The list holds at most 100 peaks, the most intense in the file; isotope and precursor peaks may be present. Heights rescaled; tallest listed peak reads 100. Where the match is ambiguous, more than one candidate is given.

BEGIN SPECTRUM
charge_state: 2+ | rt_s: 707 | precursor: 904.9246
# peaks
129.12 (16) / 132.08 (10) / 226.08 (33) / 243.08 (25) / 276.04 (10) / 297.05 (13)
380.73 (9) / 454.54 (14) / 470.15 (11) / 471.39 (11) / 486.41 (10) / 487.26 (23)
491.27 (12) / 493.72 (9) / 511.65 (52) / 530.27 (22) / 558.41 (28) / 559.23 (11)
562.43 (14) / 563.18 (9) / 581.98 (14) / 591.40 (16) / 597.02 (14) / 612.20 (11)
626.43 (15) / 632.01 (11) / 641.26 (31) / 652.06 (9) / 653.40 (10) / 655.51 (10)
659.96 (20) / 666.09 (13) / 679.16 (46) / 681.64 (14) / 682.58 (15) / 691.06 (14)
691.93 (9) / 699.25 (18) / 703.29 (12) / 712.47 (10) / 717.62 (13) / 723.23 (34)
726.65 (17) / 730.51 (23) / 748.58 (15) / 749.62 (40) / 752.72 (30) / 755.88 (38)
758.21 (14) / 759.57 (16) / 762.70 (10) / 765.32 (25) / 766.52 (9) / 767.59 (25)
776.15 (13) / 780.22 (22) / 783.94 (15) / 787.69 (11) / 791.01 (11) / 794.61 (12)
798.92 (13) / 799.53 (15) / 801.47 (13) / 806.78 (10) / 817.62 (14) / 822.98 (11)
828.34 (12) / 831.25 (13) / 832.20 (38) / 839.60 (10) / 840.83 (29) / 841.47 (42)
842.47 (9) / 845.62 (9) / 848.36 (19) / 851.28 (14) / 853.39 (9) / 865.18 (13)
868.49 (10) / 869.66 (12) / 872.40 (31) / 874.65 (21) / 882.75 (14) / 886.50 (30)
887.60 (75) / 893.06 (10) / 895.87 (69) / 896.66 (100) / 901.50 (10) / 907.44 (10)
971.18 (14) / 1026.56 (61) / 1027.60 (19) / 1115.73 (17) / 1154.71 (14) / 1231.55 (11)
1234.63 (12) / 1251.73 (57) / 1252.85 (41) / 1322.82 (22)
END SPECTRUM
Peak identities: 226.08 b2-NH3, 243.08 b2, 470.15 b4-NH3, 487.26 b4, 491.27 y4, 530.27 a5, 558.41 b5, 559.23 b5 iso1, 562.43 y5, 626.43 y11²⁺, 726.65 y13²⁺, 765.32 b7-H2O, 766.52 b7-H2O iso1, 783.94 y14²⁺, 828.34 y7, 832.20 b15²⁺, 895.87 parent-H2O²⁺, 1026.56 y9, 1027.60 y9 iso1, 1154.71 y10, 1234.63 y11-NH3, 1251.73 y11, 1252.85 y11 iso1, 1322.82 y12
Putative peptide: NQDEAPKPTEHASQEK
Chance of being right: 99%
Runners-up: -
Mods: none
Molecular formula: C74H117N23O30
Bond coverage: 10 of 15
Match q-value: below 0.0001
Protein's organism: Toxoplasma gondii
Order not fixed by the main ion series: N1-Q2, P8-T9, E10-H11, S13-E15

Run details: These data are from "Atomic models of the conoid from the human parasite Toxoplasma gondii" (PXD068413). Sample source (organism): Toxoplasma gondii. The peptides come from proteins digested with trypsin. The instrument was Orbitrap Eclipse. Fragment tolerance: 0.5 m/z.